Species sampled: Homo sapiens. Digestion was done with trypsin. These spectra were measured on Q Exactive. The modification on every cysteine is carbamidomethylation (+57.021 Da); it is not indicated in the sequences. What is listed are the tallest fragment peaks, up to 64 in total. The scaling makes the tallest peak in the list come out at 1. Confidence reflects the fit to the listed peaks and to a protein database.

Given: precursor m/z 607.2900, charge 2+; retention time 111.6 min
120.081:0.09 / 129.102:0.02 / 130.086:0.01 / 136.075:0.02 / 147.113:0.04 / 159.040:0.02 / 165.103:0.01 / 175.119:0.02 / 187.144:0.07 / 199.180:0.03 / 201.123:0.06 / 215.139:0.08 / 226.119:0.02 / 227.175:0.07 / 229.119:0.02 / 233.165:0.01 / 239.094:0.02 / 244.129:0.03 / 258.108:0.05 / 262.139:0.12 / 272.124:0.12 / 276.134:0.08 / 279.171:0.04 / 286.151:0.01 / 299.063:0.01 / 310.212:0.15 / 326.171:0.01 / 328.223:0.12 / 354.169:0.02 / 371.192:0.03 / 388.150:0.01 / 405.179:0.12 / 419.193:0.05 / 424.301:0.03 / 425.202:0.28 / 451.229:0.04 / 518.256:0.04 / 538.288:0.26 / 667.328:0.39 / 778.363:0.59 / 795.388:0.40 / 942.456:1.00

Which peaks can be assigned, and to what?
147.113 = y1 +K, 262.139 = y2 +D, 425.202 = y3 +Y, 538.288 = y4 +I, 667.328 = y5 +E, 795.388 = y6 +Q, 942.456 = y7 +F, 159.040 = b1 +(carb)-D, 272.124 = b2 +I, 419.193 = b3 +F, 129.102 = y1-H2O, 130.086 = y1-NH3, 778.363 = y6-NH3, 244.129 = a2, 258.108 = int(QE), 276.134 = int(FQ), 371.192 = int(QEI), 405.179 = int(FQE), 120.081 = imm F, 136.075 = imm Y

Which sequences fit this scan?
(carb)-DIFQEIYDK
Estimated confidence: 85%

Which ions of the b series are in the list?
b1, b2 and b3.

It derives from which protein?
Isocitrate dehydrogenase [NADP] cytoplasmic (IDH1, O75874), residues 225 to 233.

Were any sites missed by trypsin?
No site was missed.